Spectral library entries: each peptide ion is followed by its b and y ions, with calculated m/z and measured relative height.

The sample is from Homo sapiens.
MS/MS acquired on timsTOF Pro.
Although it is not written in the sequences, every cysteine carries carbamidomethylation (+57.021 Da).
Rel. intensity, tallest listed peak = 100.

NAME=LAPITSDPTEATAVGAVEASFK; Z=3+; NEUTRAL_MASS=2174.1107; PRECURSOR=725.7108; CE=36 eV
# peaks
808.420: 100 y8
907.488: 68 y9
1025.515: 52 b10
1079.573: 49 y11
680.361: 48 y6
454.248: 47 y9 2+
381.213: 38 y3
978.525: 38 y10
282.181: 35 b3
294.181: 26 y2
698.372: 25 b7
581.293: 23 y5
452.250: 22 y4
751.398: 21 y7
1150.610: 10 y12
$$$$

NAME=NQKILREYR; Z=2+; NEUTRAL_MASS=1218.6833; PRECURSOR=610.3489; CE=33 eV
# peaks
849.494: 100 y6
484.288: 62 b4
977.589: 38 y7
243.109: 29 b2
371.204: 21 b3
$$$$

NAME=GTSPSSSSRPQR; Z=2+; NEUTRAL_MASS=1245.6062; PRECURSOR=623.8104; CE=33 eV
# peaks
817.427: 100 y7
1001.512: 94 y9
517.225: 89 b6
730.395: 74 y6
1072.502: 62 b11
400.230: 49 y3
847.390: 49 b9
556.331: 21 y4
$$$$

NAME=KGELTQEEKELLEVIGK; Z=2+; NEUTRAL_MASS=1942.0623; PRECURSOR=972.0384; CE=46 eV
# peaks
416.287: 100 y4
315.166: 89 b3
428.250: 68 b4
1285.663: 67 b11
915.442: 65 b8
529.298: 62 b5
317.218: 59 y3
1043.537: 36 b9
545.329: 32 y5
657.357: 15 b6
$$$$

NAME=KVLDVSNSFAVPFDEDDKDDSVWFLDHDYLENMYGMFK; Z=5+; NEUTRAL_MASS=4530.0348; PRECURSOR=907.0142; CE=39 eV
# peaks
1148.016: 100 y18 2+
774.336: 80 y12 2+
831.850: 78 y13 2+
642.382: 77 b6
482.243: 73 y4
843.457: 64 b8
531.285: 56 b10 2+
888.392: 50 y14 2+
990.525: 49 b9
890.390: 48 y7
422.232: 47 b8 2+
580.819: 41 b11 2+
645.307: 41 y5
294.181: 40 y2
1327.091: 40 y21 2+
1061.563: 37 b10
456.282: 34 b4
555.350: 32 b5
1160.631: 27 b11
495.766: 26 b9 2+
756.425: 19 b7
425.222: 18 y3
961.926: 18 y15 2+
1019.432: 18 y8
1205.530: 18 y19 2+
776.347: 10 y6
1054.966: 10 y16 2+
1162.532: 9 b21 2+
1564.152: 9 y25 2+
$$$$

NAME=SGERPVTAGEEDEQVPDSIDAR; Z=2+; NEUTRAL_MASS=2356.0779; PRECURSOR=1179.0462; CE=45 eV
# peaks
1113.517: 100 b11
1129.548: 68 y10
773.379: 66 y7
561.299: 57 y5
430.204: 30 b4
1357.587: 23 b13
$$$$

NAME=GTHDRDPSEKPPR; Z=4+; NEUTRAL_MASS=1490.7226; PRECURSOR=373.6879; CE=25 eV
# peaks
272.172: 100 y2
369.224: 66 y3
390.175: 58 b7 2+
626.362: 57 y5
341.649: 46 b6 2+
682.290: 44 b6
810.447: 44 y7
713.394: 34 y6
405.727: 32 y7 2+
598.805: 32 y10 2+
866.375: 26 b8
497.319: 24 y4
779.343: 18 b7
567.263: 17 b5
296.135: 16 b3
$$$$

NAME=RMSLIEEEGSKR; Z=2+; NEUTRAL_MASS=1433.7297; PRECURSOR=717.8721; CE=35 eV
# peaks
447.267: 100 y4
834.395: 96 y7
576.310: 81 y5
1132.530: 70 b10
730.392: 64 b6
1260.625: 55 b11
705.353: 47 y6
859.434: 47 b7
488.265: 23 b4
$$$$